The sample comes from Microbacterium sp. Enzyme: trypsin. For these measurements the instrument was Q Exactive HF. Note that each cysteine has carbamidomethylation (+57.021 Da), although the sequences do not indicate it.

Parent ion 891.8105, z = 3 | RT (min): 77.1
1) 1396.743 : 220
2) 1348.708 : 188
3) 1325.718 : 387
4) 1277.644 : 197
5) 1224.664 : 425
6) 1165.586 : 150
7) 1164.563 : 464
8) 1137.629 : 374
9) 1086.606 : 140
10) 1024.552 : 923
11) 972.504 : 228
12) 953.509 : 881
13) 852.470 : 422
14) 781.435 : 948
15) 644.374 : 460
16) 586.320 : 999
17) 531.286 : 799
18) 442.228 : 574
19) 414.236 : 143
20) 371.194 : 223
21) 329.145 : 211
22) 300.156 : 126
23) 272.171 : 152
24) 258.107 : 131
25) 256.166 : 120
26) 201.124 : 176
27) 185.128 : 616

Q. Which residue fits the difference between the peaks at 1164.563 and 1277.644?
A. Gap: 113.081 | Match: leucine or isoleucine (L/I) | Residue mass: 113.084

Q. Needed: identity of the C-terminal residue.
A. The residue is arginine (R).

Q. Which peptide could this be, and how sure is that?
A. AIADAIAQHDSALATSLATAHIAGVER
Assignment confidence: 0.90

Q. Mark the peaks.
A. 185.13 (b2); 201.12 (internal-SL); 256.17 (b3); 258.11 (internal-ADA); 300.16 (internal-IAD); 371.19 (b4); 414.24 (a5); 442.23 (b5); 531.29 (y5); 644.37 (y6); 781.44 (y7); 852.47 (y8); 953.51 (y9); 1024.55 (y10); 1137.63 (y11); 1164.56 (b12); 1224.66 (y12); 1277.64 (b13); 1325.72 (y13); 1348.71 (b14); 1396.74 (y14)

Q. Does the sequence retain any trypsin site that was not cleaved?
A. There are none.

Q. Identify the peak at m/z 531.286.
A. That peak, m/z 531.286, is y5: the last 5 residues (AGVER), charge 1+.